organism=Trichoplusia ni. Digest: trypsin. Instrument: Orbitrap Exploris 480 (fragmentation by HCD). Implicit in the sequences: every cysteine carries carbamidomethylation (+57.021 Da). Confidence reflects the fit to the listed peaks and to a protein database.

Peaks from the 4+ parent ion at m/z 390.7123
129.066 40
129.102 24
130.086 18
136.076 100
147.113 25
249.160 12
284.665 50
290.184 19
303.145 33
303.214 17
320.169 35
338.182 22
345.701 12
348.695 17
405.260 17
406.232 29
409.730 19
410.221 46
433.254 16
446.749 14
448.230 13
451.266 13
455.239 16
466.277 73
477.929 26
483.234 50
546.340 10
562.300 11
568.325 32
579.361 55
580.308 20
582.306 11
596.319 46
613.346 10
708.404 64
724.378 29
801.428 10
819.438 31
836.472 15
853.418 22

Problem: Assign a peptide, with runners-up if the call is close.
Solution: GAYRYIQELYRK (near certain)

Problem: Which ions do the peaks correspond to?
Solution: 136.076 -> Y immonium; 466.277 -> y3; 708.404 -> y5; 579.361 -> y4; 483.234 -> int. YRY; 596.319 -> int. YRYI; 410.221 -> y6-NH3++; 129.066 -> b2; 320.169 -> int. YR; 819.438 -> y6-NH3; 724.378 -> b6; 477.929 -> y10+++; 147.113 -> y1; 129.102 -> y1-H2O; 290.184 -> y4++; 409.730 -> y6-H2O++; 130.086 -> y1-NH3; 303.214 -> y2; 433.254 -> int. RYI; 448.230 -> b4; 345.701 -> y5-H2O++; 562.300 -> int. ELYR